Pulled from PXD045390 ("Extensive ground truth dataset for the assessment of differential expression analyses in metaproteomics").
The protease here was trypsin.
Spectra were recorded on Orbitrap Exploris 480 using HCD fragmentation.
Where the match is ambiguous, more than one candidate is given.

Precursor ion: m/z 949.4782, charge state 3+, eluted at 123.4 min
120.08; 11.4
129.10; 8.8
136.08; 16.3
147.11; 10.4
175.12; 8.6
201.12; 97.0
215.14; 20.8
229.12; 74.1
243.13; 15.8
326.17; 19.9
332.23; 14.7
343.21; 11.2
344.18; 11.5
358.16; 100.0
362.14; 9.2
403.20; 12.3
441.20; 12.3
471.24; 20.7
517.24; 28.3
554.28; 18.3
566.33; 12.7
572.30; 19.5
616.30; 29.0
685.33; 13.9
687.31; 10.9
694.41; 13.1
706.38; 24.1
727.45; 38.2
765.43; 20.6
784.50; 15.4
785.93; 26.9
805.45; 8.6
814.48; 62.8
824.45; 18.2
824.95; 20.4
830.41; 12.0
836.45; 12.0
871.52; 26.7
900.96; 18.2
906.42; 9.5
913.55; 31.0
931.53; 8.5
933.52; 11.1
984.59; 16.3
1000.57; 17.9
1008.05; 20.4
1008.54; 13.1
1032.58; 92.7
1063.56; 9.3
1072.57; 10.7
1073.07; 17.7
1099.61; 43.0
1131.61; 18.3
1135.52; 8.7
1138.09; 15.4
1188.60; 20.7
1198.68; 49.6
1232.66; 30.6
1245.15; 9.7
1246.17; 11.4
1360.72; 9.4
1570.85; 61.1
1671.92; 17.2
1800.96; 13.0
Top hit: DLELTMETIETPLQTMESPILEGKK, probability 0.90
Modifications: none
Molecular formula: C123H208N28O44S2
Monoisotopic mass: 2845.4341 Da
Precursor mass error: -7.5 ppm
Order not shown by the fragments: D1-L2, T8-I9, P12-L13, P19-E22, G23-K24
Fragment matches: b3 358.16; a2 201.12; b2 229.12; y14 1570.85; y11 1232.66; y14++ 785.93; y8 871.52; internal-LT 215.14; y21++ 1188.60; b4 471.24; y18++ 1008.05; internal-ELT-H2O 326.17; b5 572.30; b5-H2O 554.28; y10 1131.61; y16++ 900.96; y9 1000.57; y19++ 13C 1073.07; y15 1671.92; internal-LE 243.13; y7 784.50; y20++ 1138.09; y3 332.23; b6-H2O 685.33; y16 1800.96; y15++ 836.45; internal-ELT 344.18; y19++ 1072.57; y1 147.11; y22++ 1245.15; y12 1360.72; y19-H2O++ 1063.56; internal-TME 362.14; y1-H2O 129.10